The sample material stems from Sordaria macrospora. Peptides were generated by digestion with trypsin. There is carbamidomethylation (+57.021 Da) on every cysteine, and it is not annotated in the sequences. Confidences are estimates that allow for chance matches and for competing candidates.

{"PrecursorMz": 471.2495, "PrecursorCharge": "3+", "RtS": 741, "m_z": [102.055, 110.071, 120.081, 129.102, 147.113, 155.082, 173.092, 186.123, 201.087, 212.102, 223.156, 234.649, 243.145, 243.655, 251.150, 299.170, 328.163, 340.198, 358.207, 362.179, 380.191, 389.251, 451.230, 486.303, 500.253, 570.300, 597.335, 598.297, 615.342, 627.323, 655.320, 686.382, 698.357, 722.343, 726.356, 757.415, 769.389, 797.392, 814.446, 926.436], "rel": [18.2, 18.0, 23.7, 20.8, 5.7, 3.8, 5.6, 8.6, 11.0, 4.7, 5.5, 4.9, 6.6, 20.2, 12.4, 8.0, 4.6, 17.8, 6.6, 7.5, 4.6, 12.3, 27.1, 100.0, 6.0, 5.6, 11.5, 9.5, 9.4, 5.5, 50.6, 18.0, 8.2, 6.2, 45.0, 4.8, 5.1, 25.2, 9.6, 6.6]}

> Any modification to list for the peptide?
No, nothing to report.

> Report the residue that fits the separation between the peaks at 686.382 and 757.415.
It works out to 71.033, which fits alanine (A) (residue mass 71.037).

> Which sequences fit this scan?
HLEAFGAAEPGGKK
Conf.: 99%

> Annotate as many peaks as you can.
102.055: immonium E, 110.071: immonium H, 120.081: immonium F, 129.102: y1-H2O, 147.113: y1, 155.082: int(PG), 173.092: int(EA-CO), 186.123: int(GK), 201.087: int(EA), 212.102: int(PGG), 223.156: a2, 243.145: int(GGK), 243.655: y5^2, 251.150: b2, 299.170: y6-H2O^2, 328.163: b6^2, 340.198: int(PGGK), 362.179: b3-H2O, 380.191: b3, 389.251: y4, 451.230: b4, 486.303: y5, 570.300: a5, 597.335: y6-H2O, 598.297: b5, 615.342: y6, 627.323: a6, 655.320: b6, 686.382: y7, 698.357: a7, 726.356: b7, 757.415: y8, 797.392: b8, 814.446: y9, 926.436: b9

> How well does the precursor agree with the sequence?
The error is +0.8 ppm relative to the theoretical m/z of 471.2491.

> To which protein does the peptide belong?
ribose-phosphate diphosphokinase (SMACR_03966, A0A8S8ZYG5), residues 439 to 452.

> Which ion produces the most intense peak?
m/z 486.303 is assigned as y5, that is, the last 5 residues (PGGKK), charge 1+.